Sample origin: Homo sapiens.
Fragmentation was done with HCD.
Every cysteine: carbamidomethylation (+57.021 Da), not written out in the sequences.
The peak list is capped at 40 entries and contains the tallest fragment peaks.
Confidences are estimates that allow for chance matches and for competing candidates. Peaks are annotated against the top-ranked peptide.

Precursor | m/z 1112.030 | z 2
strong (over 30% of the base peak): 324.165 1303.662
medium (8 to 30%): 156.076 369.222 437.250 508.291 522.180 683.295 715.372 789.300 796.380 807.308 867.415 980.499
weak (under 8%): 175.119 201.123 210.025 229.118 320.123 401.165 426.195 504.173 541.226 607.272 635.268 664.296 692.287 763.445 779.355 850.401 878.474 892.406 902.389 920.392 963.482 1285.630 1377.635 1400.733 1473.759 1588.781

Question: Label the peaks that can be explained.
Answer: 156.076 is y1 | 201.123 is a2 | 229.118 is b2 | 320.123 is internal DGF | 324.165 is y3 | 426.195 is internal PDNV | 437.250 is y4 | 508.291 is y5 | 541.226 is internal PDNVD | 607.272 is a6 | 635.268 is b6 | 763.445 is y8 | 789.300 is b8-H2O | 807.308 is b8 | 878.474 is y9 | 892.406 is a9 | 902.389 is b9-H2O | 920.392 is b9 | 1285.630 is y13-H2O | 1303.662 is y13 | 1473.759 is y15 | 1588.781 is y16

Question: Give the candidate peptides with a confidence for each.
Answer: N[Deamidated]ISDGFDGIPDNVDAALALPAH
Confidence: 0.99

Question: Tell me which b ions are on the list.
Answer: b2, b6, b8 and b9.

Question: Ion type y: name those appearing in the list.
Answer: y1, y3, y4, y5, y8, y9, y13, y15 and y16.

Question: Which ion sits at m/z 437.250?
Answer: What appears at m/z 437.250 is y4, namely the last 4 residues (LPAH), charge 1+.